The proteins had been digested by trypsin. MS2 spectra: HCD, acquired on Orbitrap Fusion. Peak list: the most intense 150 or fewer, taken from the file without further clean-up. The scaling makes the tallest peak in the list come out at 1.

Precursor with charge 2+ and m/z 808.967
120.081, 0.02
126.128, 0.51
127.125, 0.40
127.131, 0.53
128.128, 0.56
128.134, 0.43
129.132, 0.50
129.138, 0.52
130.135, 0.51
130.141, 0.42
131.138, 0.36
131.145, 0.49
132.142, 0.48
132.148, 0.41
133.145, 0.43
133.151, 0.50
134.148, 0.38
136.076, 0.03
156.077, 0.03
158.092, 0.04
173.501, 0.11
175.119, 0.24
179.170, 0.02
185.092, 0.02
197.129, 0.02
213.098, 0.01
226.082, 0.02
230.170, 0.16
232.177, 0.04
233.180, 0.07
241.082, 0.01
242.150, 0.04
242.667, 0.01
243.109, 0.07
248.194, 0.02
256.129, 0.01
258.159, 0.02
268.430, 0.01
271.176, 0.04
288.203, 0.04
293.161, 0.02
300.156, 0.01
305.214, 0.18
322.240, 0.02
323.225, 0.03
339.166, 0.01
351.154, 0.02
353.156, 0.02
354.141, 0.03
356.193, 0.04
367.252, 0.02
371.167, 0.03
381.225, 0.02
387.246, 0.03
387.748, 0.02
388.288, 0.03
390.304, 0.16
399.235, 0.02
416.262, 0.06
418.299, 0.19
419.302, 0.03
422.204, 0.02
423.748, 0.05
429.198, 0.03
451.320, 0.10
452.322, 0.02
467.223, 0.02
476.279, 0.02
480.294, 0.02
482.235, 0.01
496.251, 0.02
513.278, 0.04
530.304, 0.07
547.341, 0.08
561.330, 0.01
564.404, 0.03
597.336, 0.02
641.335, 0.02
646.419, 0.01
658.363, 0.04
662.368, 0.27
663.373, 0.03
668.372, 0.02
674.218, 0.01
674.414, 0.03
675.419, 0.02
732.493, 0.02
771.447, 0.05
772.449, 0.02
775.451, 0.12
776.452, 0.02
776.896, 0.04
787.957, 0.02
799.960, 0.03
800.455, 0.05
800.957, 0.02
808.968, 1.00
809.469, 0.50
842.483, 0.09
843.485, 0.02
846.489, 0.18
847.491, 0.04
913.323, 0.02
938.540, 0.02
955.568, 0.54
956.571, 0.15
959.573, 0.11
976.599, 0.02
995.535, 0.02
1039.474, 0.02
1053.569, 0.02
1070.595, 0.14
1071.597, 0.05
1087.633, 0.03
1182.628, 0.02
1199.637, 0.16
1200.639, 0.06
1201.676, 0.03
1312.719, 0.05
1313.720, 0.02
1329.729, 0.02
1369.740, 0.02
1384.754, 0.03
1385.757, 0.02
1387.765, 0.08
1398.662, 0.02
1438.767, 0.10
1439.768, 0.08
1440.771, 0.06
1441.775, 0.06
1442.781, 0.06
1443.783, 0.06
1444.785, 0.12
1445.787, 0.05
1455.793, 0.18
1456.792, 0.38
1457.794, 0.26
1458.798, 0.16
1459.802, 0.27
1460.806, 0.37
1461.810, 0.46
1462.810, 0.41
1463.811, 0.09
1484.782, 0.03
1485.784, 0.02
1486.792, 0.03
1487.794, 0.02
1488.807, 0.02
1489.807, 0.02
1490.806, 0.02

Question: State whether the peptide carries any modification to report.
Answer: Yes, the peptide carries a TMTpro tag on the N-terminus.

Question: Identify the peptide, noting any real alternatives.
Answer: {"[TMTpro]-IEDLALQNQIR": 0.99}

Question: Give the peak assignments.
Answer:
126.13 reporter ion
127.13 reporter ion
127.13 reporter ion
128.13 reporter ion
128.13 reporter ion
129.13 reporter ion
129.14 reporter ion
130.14 reporter ion
130.14 reporter ion
131.14 reporter ion
131.15 reporter ion
132.14 reporter ion
132.15 reporter ion
133.15 reporter ion
133.15 reporter ion
134.15 reporter ion
158.09 y1-NH3
175.12 y1
242.15 internal LQ
243.11 internal QN
271.18 y2-NH3
288.20 y2
300.16 internal DLA
305.21 intact tag
356.19 internal LQN
371.17 internal QNQ
390.30 a1
399.24 y3-NH3
416.26 y3
418.30 b1
419.30 b1 isotope
429.20 internal EDLA
513.28 y4-NH3
530.30 y4
547.34 b2
641.34 y5-NH3
658.36 y5
662.37 b3
663.37 b3 isotope
771.45 y6
772.45 y6 isotope
775.45 b4
776.45 b4 isotope
799.96 parent-H2O++
800.46 parent-NH3++
800.96 parent-NH3++ isotope
808.97 parent++
809.47 parent++ isotope
842.48 y7
843.49 y7 isotope
846.49 b5
847.49 b5 isotope
938.54 y8-NH3
955.57 y8
956.57 y8 isotope
959.57 b6
1053.57 y9-NH3
1070.60 y9
1071.60 y9 isotope
1087.63 b7
1199.64 y10
1200.64 y10 isotope
1201.68 b8
1329.73 b9

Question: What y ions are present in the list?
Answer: y1, y2, y3, y4, y5, y6, y7, y8, y9 and y10.

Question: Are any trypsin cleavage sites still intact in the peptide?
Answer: None were missed.